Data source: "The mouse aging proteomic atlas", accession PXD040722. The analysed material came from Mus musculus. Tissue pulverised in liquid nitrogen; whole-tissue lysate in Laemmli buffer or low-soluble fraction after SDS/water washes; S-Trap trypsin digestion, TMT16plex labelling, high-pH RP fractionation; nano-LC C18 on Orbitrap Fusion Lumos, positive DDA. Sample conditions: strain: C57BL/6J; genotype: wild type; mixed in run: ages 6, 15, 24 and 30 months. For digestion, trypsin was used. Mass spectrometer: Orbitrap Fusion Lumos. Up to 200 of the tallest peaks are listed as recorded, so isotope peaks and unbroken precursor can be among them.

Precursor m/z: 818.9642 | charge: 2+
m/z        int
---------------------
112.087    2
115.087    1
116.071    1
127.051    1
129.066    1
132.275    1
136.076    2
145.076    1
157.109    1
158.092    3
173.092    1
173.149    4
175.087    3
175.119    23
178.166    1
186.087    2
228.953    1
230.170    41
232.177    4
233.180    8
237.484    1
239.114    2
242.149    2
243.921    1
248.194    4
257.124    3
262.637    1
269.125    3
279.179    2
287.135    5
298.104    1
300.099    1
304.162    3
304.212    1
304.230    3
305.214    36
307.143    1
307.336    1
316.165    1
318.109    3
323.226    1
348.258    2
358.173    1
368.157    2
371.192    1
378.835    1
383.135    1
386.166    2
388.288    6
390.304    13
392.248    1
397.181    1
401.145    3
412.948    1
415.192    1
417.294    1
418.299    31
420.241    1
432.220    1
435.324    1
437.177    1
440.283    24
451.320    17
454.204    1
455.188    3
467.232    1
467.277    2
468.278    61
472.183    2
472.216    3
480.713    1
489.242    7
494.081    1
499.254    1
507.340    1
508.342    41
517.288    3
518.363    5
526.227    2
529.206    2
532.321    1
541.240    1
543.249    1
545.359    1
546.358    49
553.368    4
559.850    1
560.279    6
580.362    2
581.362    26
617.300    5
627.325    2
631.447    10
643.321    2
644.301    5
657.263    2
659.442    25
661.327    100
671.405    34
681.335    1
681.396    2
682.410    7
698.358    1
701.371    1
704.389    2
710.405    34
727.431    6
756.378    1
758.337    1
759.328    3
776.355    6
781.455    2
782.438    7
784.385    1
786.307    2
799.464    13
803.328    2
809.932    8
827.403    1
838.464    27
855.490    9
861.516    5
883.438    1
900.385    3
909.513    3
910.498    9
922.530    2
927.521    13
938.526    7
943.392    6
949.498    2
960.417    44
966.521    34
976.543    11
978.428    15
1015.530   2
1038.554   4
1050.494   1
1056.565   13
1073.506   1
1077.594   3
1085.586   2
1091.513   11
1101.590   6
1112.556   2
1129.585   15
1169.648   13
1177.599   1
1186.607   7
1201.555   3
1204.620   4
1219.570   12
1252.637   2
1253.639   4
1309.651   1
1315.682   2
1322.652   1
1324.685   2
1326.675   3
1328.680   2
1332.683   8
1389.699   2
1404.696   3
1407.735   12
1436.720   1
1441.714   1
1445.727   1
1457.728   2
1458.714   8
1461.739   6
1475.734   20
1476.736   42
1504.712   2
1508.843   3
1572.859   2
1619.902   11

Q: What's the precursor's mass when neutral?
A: A neutral mass of 1635.914 Da follows from (m/z − 1.00728) × 2.

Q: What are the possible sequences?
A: [TMTpro]-YLEQQYGK[TMTpro] - very strong, 99%

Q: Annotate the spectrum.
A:
* 451.320 = y1
* 508.342 = y2
* 671.405 = y3
* 799.464 = y4
* 927.521 = y5
* 1056.565 = y6
* 1169.648 = y7
* 468.278 = b1
* 581.362 = b2
* 710.405 = b3
* 838.464 = b4
* 966.521 = b5
* 1129.585 = b6
* 1186.607 = b7
* 781.455 = y4-H2O
* 782.438 = y4-NH3
* 910.498 = y5-NH3
* 1038.554 = y6-H2O
* 949.498 = b5-NH3
* 1112.556 = b6-NH3
* 440.283 = a1
* 553.368 = a2
* 682.410 = a3
* 938.526 = a5
* 1101.590 = a6
* 368.157 = EQQ-H2O internal
* 371.192 = LEQ internal
* 386.166 = EQQ internal
* 499.254 = LEQQ internal
* 136.076 = imm Y
* 305.214 = cleaved tag

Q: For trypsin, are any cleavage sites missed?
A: Missed cleavages: none.

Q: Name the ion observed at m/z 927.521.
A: Identity of m/z 927.521: y5 - the last 5 residues (QQYGK), charge 1+.

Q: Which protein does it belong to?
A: Solute carrier organic anion transporter family member 1A1 (Slco1a1, Q9QXZ6), residues 342 to 349 (shared; other genes: 3).